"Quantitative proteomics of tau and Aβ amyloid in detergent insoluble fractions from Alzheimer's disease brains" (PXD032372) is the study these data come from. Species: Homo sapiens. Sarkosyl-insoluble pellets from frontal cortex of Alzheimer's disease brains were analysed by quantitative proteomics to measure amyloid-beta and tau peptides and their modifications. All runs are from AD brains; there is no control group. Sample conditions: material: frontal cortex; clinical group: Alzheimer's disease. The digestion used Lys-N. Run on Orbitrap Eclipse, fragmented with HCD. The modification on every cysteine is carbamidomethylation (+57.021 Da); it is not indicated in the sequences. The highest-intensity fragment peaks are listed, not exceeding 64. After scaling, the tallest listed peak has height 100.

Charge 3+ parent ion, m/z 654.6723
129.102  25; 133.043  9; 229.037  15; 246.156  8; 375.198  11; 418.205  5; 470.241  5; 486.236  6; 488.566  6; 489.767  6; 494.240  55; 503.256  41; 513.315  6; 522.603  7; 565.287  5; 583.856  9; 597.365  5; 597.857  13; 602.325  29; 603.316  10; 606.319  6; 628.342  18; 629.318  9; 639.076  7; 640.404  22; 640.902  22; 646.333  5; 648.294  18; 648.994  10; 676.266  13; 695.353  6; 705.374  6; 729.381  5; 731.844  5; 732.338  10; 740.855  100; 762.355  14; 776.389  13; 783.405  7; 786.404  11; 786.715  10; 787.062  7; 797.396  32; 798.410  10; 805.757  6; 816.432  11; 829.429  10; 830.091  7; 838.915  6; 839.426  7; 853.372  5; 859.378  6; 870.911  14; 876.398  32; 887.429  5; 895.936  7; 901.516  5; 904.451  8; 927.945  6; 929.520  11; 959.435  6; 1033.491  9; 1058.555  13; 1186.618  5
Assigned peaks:
418.205: y_3 +RNE
648.294: y_5 +TE
776.389: y_6 +K
904.451: y_7 +Q
1033.491: y_8 +E
816.432: b_7
929.520: b_8 +I
1058.555: b_9 +E
1186.618: b_10 +Q
887.429: y_7-NH3
648.994: precursor-NH3+++
Putative IDs:
  SWRVISSIEQKTERNE (0.90)
Elemental formula: C83H136N26O29; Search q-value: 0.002; From protein: 14-3-3 protein beta/alpha (YWHAB, P31946); Measured neutral mass: 1960.995 Da; Peptide ends: one end was not made by the enzyme; Order not fixed by the main ion series: S1-S7, T12-E13, R14-E16